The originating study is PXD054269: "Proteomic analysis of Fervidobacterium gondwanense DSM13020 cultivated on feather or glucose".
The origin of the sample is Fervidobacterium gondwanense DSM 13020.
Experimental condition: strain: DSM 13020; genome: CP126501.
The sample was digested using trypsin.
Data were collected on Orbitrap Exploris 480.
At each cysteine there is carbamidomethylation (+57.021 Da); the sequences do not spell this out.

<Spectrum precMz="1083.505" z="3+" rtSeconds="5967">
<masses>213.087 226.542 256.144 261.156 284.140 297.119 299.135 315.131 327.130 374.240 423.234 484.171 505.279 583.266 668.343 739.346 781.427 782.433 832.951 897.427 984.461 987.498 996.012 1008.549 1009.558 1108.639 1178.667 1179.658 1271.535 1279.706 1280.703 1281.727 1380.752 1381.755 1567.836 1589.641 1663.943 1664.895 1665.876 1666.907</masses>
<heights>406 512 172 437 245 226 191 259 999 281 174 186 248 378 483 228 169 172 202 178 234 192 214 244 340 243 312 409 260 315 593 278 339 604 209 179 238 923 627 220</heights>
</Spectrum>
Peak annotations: 423.234 (y3) | 583.266 (y4) | 739.346 (y6) | 897.427 (y8) | 984.461 (y9) | 1271.535 (y12) | 1589.641 (y15) | 315.131 (b3) | 297.119 (b3-H2O)
ID: EGQLLGTAVNIVAM(ox)VFGNM(ox)GDDSGTGVCFTR, 90%
PTMs: oxidation on M14 and oxidation on M19; Matched intensity: 16%; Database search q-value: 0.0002; Protein: Pyruvate, phosphate dikinase (SAMN02745226_00613, A0A1M7S7Q3); Taxon: Fervidobacterium gondwanense; Observed mass: 3247.493 Da; Stretches of unproven order: E1-Q3, L4-F16, G17-M19, G20-D22, G24-T25, G26-V27, F29-R31